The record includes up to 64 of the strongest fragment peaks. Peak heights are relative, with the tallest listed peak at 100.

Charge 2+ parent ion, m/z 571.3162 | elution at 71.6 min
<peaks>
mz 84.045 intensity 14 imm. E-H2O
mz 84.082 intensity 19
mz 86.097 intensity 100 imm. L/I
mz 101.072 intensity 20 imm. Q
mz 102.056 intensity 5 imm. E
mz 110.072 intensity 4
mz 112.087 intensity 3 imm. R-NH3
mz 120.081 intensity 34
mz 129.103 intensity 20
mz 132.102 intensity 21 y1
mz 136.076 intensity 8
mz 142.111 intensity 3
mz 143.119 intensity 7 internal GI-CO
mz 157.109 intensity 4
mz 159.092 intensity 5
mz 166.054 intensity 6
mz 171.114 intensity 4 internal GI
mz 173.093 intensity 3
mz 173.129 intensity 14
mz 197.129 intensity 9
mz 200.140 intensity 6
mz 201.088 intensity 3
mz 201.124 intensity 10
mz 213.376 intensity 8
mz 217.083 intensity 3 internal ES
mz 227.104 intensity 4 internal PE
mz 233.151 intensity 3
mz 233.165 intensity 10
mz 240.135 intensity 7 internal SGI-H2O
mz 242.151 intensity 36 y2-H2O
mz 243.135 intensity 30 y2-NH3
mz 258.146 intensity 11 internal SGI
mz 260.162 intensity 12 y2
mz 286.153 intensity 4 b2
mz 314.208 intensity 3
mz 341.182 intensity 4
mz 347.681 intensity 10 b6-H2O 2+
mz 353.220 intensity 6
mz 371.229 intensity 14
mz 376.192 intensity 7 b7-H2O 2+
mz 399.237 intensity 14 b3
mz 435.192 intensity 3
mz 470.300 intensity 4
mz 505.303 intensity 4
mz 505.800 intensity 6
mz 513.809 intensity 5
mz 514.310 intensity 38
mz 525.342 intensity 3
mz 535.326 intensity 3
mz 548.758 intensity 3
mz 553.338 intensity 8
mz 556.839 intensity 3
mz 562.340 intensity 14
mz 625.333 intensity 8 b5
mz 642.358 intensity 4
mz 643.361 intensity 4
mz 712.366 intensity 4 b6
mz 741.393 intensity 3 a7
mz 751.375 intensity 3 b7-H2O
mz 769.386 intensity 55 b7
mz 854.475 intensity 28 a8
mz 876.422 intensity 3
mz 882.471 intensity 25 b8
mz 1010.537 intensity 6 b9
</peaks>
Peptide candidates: {"RELPESGIQL": "99%"}
Error: +3.5 ppm
Explained intensity: 60%
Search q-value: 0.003
Source protein: Translation initiation factor eIF2B subunit delta (EIF2B4, Q9UI10)
Residues: 75-84
Measured neutral mass: 1140.618 Da

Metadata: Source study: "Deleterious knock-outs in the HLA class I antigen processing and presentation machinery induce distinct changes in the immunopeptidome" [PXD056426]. The biological source of the sample is Homo sapiens. Sample conditions: strain: HAP1; material: cultured cells; extract: HLA class I immunopeptides (W6/32 immunoprecipitation). Keep in mind that nobody digested this sample with a protease before measuring it. Fragmentation: HCD; instrument: Q Exactive HF.